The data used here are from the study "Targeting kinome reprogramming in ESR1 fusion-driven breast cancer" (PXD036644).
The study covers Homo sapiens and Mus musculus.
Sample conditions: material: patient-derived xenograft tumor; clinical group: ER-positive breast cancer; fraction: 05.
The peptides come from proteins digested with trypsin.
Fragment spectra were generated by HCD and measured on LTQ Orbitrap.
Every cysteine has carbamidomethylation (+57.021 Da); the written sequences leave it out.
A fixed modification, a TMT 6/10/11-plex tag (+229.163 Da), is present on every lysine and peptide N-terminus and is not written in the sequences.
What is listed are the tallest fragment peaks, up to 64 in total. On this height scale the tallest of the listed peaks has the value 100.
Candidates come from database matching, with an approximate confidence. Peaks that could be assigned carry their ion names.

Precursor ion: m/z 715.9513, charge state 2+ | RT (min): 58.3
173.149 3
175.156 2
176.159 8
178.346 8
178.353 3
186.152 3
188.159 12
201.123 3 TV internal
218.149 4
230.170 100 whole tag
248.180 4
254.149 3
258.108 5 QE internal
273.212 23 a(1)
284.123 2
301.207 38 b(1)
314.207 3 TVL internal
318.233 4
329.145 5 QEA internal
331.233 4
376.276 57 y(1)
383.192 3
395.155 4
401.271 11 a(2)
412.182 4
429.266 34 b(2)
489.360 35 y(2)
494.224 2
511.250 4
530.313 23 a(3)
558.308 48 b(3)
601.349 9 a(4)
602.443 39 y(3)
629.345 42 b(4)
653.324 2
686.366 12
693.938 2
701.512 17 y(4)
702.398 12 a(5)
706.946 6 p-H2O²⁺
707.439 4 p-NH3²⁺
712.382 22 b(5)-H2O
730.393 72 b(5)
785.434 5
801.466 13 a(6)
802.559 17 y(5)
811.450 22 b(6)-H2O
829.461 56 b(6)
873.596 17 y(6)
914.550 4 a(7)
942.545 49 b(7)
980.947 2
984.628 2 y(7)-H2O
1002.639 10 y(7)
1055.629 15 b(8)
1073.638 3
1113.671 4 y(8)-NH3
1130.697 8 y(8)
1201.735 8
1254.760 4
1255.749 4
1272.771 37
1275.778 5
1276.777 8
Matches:
#1 AQEATVLLK: confident, 99%
Modified residues: only the fixed ones
Chemical formula: C59[13C]8H117N13[15N]2O18
Precursor mass error: -2.1 ppm
Matched intensity: 83%
Bonds covered: 8 of 8
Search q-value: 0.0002
From protein: Spectrin beta chain, erythrocytic (Sptb, P15508)
Location: 1255-1263
Taxon: Mus musculus
Precursor neutral mass: 1429.888 Da